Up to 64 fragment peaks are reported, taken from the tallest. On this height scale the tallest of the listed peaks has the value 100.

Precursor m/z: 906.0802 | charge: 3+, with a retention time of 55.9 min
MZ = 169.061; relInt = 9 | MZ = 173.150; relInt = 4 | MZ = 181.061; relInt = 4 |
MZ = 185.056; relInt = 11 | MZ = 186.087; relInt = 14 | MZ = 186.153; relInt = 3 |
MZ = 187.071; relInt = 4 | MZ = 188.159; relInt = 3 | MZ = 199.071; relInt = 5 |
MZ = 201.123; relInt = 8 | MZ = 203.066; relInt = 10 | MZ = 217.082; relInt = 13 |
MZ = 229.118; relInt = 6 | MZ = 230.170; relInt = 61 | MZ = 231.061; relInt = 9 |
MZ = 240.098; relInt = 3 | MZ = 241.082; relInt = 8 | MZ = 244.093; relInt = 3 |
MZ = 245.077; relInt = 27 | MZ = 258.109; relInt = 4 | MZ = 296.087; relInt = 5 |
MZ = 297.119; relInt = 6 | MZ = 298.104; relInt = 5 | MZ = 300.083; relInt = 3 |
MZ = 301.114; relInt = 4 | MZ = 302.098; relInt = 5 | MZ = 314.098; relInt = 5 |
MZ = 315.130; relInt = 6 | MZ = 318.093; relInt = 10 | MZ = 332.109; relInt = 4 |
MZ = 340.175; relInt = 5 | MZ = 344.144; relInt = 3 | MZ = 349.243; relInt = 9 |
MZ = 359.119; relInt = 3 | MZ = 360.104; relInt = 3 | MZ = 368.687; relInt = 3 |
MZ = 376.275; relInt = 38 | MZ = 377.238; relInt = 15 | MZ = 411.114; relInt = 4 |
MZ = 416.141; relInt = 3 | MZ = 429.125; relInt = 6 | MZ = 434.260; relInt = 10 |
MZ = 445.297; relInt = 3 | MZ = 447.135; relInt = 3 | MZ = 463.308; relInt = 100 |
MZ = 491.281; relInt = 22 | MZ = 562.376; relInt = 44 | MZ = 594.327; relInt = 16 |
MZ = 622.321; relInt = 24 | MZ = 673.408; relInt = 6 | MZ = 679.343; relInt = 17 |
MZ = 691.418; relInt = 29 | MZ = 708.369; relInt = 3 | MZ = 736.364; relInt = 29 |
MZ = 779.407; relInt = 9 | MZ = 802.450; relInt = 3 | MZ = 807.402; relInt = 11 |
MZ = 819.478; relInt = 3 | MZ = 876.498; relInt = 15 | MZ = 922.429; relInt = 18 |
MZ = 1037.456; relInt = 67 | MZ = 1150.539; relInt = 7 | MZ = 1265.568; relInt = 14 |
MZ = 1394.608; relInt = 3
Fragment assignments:
376.275,y1
463.308,y2
562.376,y3
691.418,y4
819.478,y5
876.498,y6
377.238,b1
434.260,b2
491.281,b3
622.321,b4
679.343,b5
736.364,b6
807.402,b7
922.429,b8
1037.456,b9
1150.539,b10
1265.568,b11
1394.608,b12
445.297,y2-H2O
673.408,y4-H2O
802.450,y5-NH3
349.243,a1
594.327,a4
708.369,a6
779.407,a7
185.056,internal SD-H2O
186.087,internal GQ
187.071,internal AD
199.071,internal ES-H2O
201.123,internal DI-CO
203.066,internal SD
217.082,internal ES
229.118,internal DI
231.061,internal DD
240.098,internal QE-H2O
244.093,internal GAD
245.077,internal DE
258.109,internal QE
297.119,internal EGQ-H2O
300.083,internal SDD-H2O
301.114,internal GGAD
302.098,internal ADD
314.098,internal DES-H2O
315.130,internal EGQ
318.093,internal SDD
332.109,internal DES
344.144,internal DDI
359.119,internal GADD
360.104,internal DDE
447.135,internal DESD
230.170,whole tag
Peptide matches:
* [TMT6plex]-FGGMGGADDIDESDDEGQEVSK[TMT6plex] - 0.99
Modifications: a TMT 6/10/11-plex tag on the N-terminus and a TMT 6/10/11-plex tag on K22
Precursor mass error: -1.3 ppm
Matched intensity: 92%
Bond coverage: 18 of 21
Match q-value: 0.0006
Source protein: Co-chaperone protein p23 (KIW84_030986, A0A9D4XR91)
Species: Pisum sativum
Precursor neutral mass: 2715.219 Da
Stretches of unproven order: S13-E16

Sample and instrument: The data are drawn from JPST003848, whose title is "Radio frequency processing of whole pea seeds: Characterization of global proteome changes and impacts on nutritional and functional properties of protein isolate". Source species: Lathyrus oleraceus subsp. oleraceus. The sample was digested using trypsin. The measurements used Q Exactive as the mass spectrometer and HCD for fragmentation.